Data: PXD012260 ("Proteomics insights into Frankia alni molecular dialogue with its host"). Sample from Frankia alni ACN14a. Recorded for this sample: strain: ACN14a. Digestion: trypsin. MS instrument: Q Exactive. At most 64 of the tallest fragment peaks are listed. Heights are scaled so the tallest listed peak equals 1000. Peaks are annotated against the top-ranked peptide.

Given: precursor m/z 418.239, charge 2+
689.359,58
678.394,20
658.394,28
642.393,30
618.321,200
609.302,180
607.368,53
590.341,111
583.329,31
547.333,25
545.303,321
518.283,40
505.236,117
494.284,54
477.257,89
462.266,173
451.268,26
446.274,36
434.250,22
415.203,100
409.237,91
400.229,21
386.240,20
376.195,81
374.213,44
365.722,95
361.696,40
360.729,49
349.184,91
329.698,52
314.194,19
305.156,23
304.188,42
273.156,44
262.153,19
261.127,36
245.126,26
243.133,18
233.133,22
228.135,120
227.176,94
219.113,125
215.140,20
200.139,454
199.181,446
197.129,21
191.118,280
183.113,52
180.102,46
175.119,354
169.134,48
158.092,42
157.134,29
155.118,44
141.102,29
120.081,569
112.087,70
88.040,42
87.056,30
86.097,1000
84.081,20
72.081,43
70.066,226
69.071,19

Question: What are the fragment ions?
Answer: 175.119 = y1+ +R; 262.153 = y2+ +S; 349.184 = y3+ +S; 462.266 = y4+ +I; 609.302 = y5+ +M(ox); 305.156 = y5++; 361.696 = y6++ +I; 227.176 = b2+ +II; 374.213 = b3+ +M(ox); 158.092 = y1-NH3+; 245.126 = y2-NH3+; 545.303 = y5-CH4SO+; 273.156 = y5-CH4SO++; 658.394 = y6-CH4SO+; 329.698 = y6-CH4SO++; 199.181 = a2+; 386.240 = parent-CH4SO++; 409.237 = parent-H2O++; 86.097 = immonium L/I; 112.087 = immonium R-NH3

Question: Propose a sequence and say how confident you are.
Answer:
* IIM(ox)ISSR	confident
Probably co-isolated: FALENSR, charge 2, m/z 418.72; its peaks: 219.113 = b2+; 376.195 = y3+; 505.236 = y4+; 618.321 = y5+; 689.359 = y6+